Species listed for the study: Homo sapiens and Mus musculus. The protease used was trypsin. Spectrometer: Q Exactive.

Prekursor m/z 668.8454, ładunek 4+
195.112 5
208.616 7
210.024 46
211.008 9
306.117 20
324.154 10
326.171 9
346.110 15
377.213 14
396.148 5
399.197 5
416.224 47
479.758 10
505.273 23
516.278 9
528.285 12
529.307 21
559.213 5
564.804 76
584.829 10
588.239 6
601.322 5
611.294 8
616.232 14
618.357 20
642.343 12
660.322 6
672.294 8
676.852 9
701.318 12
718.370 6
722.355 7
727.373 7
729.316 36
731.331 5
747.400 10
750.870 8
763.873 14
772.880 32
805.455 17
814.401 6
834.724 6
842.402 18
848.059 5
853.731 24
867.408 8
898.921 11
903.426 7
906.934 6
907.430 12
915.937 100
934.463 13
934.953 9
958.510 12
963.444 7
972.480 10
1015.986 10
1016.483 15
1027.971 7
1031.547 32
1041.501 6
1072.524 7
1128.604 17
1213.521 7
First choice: RKKGLEMDPIDC[+57.0215]TPPEYILPGSR
Confidence: 99%
Formula: C116H190N32O36S2 | Bond coverage: 11 of 22 | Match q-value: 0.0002 | Measured neutral mass: 2671.352 Da
Peaks accounted for:
208.616: y4++
324.154: internal PPE
326.171: internal DPI
399.197: y4-NH3
416.224: y4
479.758: b8++
516.278: y9++
528.285: b9++
529.307: y5
564.804: y10++
584.829: b10++
642.343: b11++
722.355: b12++
763.873: b13-H2O++
772.880: b13++
805.455: y7
906.934: y16-NH3++
907.430: y16-NH3++ 13C
934.463: b16++
958.510: b8
1015.986: b17++
1016.483: b17++ 13C
1031.547: y9
1072.524: b18++
1128.604: y10
Probable second peptide in the scan: LGYEEHIPGQTRDWNEELQTTR (4+), giving y3 377.213, y4 505.273, y5 618.357, b6 729.316, y6 747.400, b7 842.402